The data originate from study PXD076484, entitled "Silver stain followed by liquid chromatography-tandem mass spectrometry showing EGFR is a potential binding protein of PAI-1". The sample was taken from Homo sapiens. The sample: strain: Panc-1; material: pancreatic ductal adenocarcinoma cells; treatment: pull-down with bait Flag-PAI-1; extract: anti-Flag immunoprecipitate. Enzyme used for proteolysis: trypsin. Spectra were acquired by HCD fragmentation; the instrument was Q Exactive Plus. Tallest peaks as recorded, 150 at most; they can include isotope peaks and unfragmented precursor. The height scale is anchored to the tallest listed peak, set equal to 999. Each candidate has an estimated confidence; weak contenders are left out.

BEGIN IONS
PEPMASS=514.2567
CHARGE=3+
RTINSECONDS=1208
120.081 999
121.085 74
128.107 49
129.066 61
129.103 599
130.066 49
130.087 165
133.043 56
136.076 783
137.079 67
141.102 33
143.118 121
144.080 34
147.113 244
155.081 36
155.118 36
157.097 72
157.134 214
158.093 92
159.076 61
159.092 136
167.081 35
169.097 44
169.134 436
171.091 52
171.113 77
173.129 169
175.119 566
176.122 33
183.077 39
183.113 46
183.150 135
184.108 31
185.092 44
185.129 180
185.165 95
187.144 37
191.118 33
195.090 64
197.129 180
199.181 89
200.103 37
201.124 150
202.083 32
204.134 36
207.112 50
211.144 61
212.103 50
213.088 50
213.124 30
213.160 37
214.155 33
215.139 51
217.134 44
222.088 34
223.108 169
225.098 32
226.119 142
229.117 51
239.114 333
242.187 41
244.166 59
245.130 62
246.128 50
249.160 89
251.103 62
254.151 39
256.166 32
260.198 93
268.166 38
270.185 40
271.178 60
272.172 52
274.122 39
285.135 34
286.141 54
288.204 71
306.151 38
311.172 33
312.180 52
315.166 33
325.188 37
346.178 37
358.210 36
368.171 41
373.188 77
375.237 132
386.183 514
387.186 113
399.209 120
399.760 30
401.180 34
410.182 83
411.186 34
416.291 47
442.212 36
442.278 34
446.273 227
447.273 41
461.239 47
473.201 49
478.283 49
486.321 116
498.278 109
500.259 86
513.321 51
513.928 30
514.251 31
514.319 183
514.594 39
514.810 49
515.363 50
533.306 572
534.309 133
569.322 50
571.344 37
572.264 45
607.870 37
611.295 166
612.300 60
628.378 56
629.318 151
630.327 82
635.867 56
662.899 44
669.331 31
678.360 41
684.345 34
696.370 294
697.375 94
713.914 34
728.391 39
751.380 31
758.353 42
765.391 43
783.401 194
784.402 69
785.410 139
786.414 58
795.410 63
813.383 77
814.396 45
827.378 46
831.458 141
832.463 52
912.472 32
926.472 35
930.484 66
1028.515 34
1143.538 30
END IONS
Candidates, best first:
1) THFPQFSYSASIR	high
Formula: C71H101N19O20
Precursor error: +0.8 ppm
Bonds covered: 10 of 12
Protein match: RAC-beta serine/threonine-protein kinase (AKT2, P31751)
Location: 468-480
Protein's organism: Homo sapiens
Measured neutral mass: 1539.748 Da
Peaks accounted for: y1 175.12 | y2 288.20 | y3 375.24 | y4 446.27 | y5 533.31 | y6 696.37 | y7 783.40 | b2 239.11 | b3 386.18 | b5 611.30 | b5 2+ 306.15 | y1-NH3 158.09 | y2-NH3 271.18 | y3-NH3 358.21 | y6-H2O 678.36 | y7-H2O 765.39 | b3-H2O 368.17 | b7-H2O 827.38 | internal SA 159.08 | internal SI-CO 173.13 | internal SI-H2O 183.11 | internal SI 201.12 | internal FP-CO 217.13 | internal SY-CO 223.11 | internal PQ 226.12 | internal FP 245.13 | internal SY 251.10 | internal HF 285.14 | internal FPQ 373.19 | immonium F 120.08 | immonium Y 136.08 | immonium F isotope 121.09 | immonium Y isotope 137.08 | y1 isotope 176.12 | b3 isotope 387.19 | y4 isotope 447.27 | y5 isotope 534.31 | b5 isotope 612.30 | y6 isotope 697.38 | y7 isotope 784.40